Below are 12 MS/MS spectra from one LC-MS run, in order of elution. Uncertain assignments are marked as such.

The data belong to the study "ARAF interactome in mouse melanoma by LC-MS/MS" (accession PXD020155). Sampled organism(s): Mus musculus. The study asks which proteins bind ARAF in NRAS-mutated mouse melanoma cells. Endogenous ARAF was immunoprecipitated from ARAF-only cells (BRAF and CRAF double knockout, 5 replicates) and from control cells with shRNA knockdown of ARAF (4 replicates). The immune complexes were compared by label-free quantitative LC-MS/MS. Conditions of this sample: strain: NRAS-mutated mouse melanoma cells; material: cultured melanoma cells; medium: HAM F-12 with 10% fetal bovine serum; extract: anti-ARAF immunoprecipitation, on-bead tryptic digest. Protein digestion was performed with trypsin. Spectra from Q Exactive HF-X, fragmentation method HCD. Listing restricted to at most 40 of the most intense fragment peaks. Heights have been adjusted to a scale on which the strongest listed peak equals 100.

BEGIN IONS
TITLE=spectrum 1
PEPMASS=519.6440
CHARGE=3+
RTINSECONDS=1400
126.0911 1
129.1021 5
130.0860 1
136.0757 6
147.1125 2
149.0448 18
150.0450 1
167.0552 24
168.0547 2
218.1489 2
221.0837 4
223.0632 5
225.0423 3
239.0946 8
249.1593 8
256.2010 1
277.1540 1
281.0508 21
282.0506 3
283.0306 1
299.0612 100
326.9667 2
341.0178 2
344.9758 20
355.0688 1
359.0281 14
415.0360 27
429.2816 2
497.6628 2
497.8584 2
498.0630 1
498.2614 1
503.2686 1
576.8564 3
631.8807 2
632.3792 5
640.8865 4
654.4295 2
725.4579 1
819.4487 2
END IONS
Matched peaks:
ion	m/z
y1	147.1125
y4	429.2816
y6	654.4295
y7	725.4579
y11^2	576.8564
y12^2	640.8865
b2	277.1540
y1-H2O	129.1021
y1-NH3	130.0860
y12-H2O^2	631.8807
y12-NH3^2	632.3792
a2	249.1593
imm. Y	136.0757
What it could be:
#1 YIQGLEKAPKPGKK (fairly high, 90%)

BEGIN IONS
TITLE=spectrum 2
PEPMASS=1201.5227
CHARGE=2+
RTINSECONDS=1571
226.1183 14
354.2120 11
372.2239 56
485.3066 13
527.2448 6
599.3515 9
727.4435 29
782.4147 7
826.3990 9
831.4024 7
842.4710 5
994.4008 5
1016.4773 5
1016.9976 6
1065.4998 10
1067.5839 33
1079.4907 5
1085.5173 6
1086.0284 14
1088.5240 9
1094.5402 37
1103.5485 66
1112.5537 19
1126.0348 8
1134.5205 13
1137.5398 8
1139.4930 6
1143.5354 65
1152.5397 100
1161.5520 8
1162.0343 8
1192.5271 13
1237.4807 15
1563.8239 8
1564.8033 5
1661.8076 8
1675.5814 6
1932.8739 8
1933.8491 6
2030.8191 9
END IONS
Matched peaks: -
What it could be: no peptide assigned

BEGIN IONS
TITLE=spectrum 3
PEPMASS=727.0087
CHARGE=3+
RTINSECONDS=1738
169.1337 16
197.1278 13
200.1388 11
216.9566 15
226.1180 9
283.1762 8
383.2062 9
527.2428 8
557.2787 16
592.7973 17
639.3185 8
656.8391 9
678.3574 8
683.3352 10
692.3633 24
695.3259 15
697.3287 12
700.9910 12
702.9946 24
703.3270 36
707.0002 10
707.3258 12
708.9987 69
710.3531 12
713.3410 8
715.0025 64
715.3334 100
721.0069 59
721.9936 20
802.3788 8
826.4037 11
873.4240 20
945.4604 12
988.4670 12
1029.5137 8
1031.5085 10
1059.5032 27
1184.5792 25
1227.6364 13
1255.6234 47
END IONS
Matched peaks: -
What it could be: none found

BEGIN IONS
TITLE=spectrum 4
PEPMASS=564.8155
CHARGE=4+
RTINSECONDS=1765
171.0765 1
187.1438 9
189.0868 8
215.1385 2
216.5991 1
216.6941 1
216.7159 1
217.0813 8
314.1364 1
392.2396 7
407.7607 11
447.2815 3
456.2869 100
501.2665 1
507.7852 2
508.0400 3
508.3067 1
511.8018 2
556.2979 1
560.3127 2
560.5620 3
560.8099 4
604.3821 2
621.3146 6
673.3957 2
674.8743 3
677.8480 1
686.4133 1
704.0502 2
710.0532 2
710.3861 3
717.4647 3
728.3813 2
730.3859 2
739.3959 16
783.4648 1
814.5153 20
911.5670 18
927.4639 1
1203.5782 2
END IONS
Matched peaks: -
What it could be: not identified

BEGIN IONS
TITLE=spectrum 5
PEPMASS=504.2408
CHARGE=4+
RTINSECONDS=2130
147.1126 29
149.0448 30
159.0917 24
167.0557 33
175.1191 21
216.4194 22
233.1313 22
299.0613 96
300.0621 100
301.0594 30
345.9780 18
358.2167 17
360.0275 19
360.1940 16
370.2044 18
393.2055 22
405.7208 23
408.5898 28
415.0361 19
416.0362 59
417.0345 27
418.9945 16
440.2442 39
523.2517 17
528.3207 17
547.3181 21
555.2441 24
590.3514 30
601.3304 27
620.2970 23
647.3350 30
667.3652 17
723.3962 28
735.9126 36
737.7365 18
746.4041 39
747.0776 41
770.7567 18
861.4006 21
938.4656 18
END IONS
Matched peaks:
ion	m/z
y1	175.1191
y7	861.4006
y9^2	555.2441
b5	620.2970
y9-CH4SO^2	523.2517
What it could be:
#1 MGRFQVSVTM[+15.9949]DDAQKER (fairly high, 90%)

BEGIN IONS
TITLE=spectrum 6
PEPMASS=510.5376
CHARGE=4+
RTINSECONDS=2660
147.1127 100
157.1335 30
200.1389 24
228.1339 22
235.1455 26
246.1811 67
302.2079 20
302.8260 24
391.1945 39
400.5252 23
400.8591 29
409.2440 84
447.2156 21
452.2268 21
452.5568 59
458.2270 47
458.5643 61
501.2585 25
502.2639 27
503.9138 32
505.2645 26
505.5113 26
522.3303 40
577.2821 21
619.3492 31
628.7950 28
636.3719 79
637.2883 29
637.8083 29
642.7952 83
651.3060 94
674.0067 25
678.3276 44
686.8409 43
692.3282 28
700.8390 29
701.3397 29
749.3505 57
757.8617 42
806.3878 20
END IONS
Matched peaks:
ion	m/z
y1	147.1127
y7^2	409.2440
a2	157.1335
What it could be:
#1 AIHRIYGDKAPEVIESLK (low, 60%)

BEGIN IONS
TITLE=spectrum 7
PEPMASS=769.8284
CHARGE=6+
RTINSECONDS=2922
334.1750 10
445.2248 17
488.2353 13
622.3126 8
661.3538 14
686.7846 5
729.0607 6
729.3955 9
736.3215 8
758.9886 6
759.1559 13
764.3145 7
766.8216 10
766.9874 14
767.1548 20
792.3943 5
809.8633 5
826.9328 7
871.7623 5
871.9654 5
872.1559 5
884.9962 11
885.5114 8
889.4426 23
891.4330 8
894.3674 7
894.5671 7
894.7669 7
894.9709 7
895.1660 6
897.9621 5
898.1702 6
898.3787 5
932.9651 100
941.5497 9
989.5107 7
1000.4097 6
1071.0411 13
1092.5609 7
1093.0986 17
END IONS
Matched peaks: -
What it could be: unassigned

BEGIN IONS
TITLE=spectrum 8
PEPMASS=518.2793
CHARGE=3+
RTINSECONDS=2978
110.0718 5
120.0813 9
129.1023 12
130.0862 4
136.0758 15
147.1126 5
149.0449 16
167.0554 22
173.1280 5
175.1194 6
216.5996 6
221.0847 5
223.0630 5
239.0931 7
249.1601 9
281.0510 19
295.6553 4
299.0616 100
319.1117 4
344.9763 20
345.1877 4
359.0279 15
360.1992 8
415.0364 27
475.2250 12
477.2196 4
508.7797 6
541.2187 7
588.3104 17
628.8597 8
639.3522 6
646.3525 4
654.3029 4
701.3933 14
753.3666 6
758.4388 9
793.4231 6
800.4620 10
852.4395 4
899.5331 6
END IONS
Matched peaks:
ion	m/z
y1	175.1194
y3	360.1992
y4	475.2250
y5	588.3104
y6	701.3933
y7	800.4620
y8	899.5331
b5	541.2187
b6	654.3029
b7	753.3666
b8	852.4395
b5-CH4SO	477.2196
imm. H	110.0718
What it could be:
#1 M[+15.9949]ANAHIVVLIDNAR (high, 99%)

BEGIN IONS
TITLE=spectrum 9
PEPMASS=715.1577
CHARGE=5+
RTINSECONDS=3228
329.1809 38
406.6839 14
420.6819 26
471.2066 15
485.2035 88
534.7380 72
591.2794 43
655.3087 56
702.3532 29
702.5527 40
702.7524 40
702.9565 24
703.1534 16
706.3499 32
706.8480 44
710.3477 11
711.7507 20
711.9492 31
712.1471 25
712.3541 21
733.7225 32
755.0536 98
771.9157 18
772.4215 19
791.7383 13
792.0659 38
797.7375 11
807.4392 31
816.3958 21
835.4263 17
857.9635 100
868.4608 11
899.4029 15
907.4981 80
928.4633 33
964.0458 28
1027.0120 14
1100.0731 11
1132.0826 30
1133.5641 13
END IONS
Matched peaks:
ion	m/z
y19^2	1027.0120
y21^2	1132.0826
y21^3	755.0536
y22^3	797.7375
y23^3	835.4263
y24^3	868.4608
b7^2	420.6819
b8^2	485.2035
b9^2	534.7380
b10^2	591.2794
b11^2	655.3087
y21-CH4SO^2	1100.0731
precursor-CH4SO^5	702.3532
precursor-NH3^5	711.7507
int LGTG	329.1809
precursor-CH4SO^5 iso1	702.5527
precursor-CH4SO^5 iso2	702.7524
precursor-CH4SO^5 iso3	702.9565
precursor-NH3^5 iso1	711.9492
precursor-NH3^5 iso2	712.1471
precursor-NH3^5 iso3	712.3541
What it could be:
#1 REDQSSHEVLQPLLSSSEGRPFRLGTGANM[+15.9949]EK (low, 60%)

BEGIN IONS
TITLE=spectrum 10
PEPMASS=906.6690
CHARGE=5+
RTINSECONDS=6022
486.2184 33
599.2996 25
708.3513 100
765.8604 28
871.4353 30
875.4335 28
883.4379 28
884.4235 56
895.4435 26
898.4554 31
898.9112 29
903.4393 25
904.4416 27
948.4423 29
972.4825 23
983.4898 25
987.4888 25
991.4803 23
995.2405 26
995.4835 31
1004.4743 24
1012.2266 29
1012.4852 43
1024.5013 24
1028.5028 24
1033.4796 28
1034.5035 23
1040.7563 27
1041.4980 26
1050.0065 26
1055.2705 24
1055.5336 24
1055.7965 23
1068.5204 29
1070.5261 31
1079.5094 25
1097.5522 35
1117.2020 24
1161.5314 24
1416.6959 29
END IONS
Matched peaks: -
What it could be: unassigned

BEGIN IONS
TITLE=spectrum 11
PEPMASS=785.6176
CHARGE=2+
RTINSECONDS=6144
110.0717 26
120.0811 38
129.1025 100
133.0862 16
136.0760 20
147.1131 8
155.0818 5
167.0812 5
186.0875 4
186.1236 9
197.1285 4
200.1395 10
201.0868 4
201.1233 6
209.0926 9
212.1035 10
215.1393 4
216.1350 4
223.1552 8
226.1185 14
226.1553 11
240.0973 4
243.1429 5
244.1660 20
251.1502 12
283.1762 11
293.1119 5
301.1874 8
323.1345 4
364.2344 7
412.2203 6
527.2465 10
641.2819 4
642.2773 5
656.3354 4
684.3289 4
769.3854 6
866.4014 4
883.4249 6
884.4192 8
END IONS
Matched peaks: -
What it could be: not identified

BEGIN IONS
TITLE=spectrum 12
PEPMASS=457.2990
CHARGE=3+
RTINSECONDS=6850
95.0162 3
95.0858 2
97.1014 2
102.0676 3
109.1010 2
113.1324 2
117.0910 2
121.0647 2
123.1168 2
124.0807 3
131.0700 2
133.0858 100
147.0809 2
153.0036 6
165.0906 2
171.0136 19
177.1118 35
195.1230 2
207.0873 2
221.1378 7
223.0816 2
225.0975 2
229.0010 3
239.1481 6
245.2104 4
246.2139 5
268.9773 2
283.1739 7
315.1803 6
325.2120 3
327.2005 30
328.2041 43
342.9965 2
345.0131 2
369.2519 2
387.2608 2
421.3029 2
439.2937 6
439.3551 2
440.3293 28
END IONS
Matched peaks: -
What it could be: no peptide assigned